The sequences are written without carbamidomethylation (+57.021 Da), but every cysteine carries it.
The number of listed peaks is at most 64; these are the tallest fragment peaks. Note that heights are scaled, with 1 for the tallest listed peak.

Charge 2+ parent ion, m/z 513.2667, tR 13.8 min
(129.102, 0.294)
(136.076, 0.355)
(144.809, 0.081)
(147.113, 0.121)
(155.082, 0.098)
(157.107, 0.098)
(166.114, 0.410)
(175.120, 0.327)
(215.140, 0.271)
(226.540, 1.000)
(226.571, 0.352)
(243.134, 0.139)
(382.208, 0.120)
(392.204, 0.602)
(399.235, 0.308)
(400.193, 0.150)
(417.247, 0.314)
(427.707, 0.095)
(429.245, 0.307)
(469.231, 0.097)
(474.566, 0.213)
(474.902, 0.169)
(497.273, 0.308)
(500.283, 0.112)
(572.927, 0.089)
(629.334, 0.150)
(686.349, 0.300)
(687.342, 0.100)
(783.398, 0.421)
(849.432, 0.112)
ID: IEPGEAPQGK
Posterior probability: 99%
PTMs: none | Precursor error: -0.1 ppm | Share of listed intensity explained: 36% | Bond coverage: 6 of 9 | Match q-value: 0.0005 | Precursor neutral mass: 1024.519 Da
Assignments:
y1-H2O 129.10
y1 147.11
a2 215.14
b2 243.13
y8 2+ 392.20
y4 429.25
y5 500.28
y6 629.33
y7 686.35
y8 783.40

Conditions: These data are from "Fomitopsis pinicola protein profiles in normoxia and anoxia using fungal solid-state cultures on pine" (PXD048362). Sample from Fomitopsis pinicola. Shotgun proteomics compared the brown-rot fungus Fomitopsis pinicola grown in solid-state culture on pine wood under normoxia (air) and anoxia (nitrogen). The aim was to characterise the molecular changes, including wood-degrading enzymes, induced by each atmosphere. The digest was prepared with trypsin. Analysis was carried out on Orbitrap Exploris 480.